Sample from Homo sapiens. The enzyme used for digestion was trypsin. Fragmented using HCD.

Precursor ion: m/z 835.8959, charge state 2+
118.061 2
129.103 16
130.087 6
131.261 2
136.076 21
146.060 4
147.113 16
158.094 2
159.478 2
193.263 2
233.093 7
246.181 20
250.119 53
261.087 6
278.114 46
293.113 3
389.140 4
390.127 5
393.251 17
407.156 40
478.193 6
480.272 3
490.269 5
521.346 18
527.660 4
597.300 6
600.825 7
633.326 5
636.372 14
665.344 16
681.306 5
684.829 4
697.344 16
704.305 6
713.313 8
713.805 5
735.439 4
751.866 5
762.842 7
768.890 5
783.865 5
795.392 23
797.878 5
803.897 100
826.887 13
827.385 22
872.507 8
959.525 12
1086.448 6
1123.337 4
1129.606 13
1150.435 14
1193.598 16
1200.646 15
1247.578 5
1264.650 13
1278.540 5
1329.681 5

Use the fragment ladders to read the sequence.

The precursor at m/z 835.8959, charge 2+, has a neutral mass of 1669.777 Da.

Starting from water plus a proton (19.018), the y series reads from the C-terminus:
y1 147.113: +128.095 = K
y2 246.181: +99.068 = V
y3 393.251: +147.070 = F
y4 521.346: +128.095 = K
y5 636.372: +115.026 = D
y6 735.439: +99.067 = V
y7 872.507: +137.068 = H
y8 959.525: +87.018 = S
y10 1193.598: +234.073 = a gap (could be M(+15.99) + S, in either order)
y11 1264.650: +71.052 = A
From the last y ion up to MH+: 406.13 = a gap of unknown composition

b fragments, read from the N-terminus, starting with one proton (1.007):
b2 278.114: +277.107 = a gap (could be N + Y, in either order)
b3 407.156: +129.042 = E
b4 478.193: +71.037 = A
b ion 1150.435: +672.242 = a gap of unknown composition
b ion 1278.540: +128.105 = K
Beyond the last b ion, up to the whole peptide (MH+, less water): 374.23 = a gap of unknown composition

Sequence with mass gaps: <277.107>EA<234.073>SHVDKFVK.

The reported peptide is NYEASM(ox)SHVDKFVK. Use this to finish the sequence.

277.107 Da is NY, whose residues add up to 277.106.
234.073 Da is SM(ox), whose residues add up to 234.067.
Total: 1669.777 Da calculated, 1669.777 Da from the precursor.

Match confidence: 99%
Matched peaks: 147.113 (y1) | 246.181 (y2) | 393.251 (y3) | 521.346 (y4) | 636.372 (y5) | 735.439 (y6) | 872.507 (y7) | 959.525 (y8) | 480.272 (y8++) | 1193.598 (y10) | 597.300 (y10++) | 1264.650 (y11) | 697.344 (y12++) | 278.114 (b2) | 407.156 (b3) | 478.193 (b4) | 1150.435 (b10) | 1278.540 (b11) | 713.313 (b12++) | 762.842 (b13++) | 129.103 (y1-H2O) | 130.087 (y1-NH3) | 1129.606 (y10-CH4SO) | 1329.681 (y12-CH4SO) | 665.344 (y12-CH4SO++) | 261.087 (b2-NH3) | 389.140 (b3-H2O) | 390.127 (b3-NH3) | 1086.448 (b10-CH4SO) | 704.305 (b12-H2O++) | 250.119 (a2) | 803.897 (precursor-CH4SO++) | 826.887 (precursor-H2O++) | 827.385 (precursor-NH3++) | 293.113 (internal YE) | 490.269 (internal VDKF) | 136.076 (immonium Y)